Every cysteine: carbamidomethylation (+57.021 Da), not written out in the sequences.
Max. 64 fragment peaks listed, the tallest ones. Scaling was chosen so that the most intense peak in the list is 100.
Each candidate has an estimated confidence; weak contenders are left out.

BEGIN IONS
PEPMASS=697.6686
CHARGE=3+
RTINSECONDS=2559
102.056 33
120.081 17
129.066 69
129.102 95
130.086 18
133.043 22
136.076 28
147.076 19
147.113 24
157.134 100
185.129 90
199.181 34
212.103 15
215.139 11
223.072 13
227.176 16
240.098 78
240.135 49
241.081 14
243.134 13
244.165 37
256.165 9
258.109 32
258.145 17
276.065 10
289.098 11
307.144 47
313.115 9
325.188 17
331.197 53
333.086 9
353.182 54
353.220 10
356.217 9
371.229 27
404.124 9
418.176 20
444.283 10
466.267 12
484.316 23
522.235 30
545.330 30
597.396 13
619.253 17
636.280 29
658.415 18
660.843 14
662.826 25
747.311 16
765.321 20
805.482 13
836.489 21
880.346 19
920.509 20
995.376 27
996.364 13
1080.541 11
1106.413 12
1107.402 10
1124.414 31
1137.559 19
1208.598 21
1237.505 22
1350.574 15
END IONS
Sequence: EQLIEKLIEDDENSQCK
Conf.: high
Mods: only the fixed ones
Chemical formula: C86H143N23O35S
Bonds covered: 11 of 16
Neutral mass: 2089.984 Da
Order not fixed by the main ion series: E1-Q2, L3-K6, S14-Q15
Peak assignments: 129.102 [y1-18], 240.098 [b2-18], 353.182 [b3-18], 307.144 [y2], 102.056 [a1], 258.109 [b2], 1124.414 [y9], 522.235 [y4], 636.280 [y5], 995.376 [y8], 371.229 [int. IEK], 147.113 [y1], 484.316 [int. LIEK], 1237.505 [y10], 133.043 [C(cam) immonium], 836.489 [b7-18], 765.321 [y6], 418.176 [y3-17], 880.346 [y7], 130.086 [y1-17], 619.253 [y10^2], 747.311 [y6-18], 1350.574 [y11], 241.081 [b2-17], 1106.413 [y9-18], 466.267 [b4-18], 353.220 [int. IEK-18], 1107.402 [y9-17], 356.217 [int. LIE]

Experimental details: organism=Homo sapiens. Sample details: material: ejaculated spermatozoa. The digestion used trypsin. MS2 fragmentation method: HCD.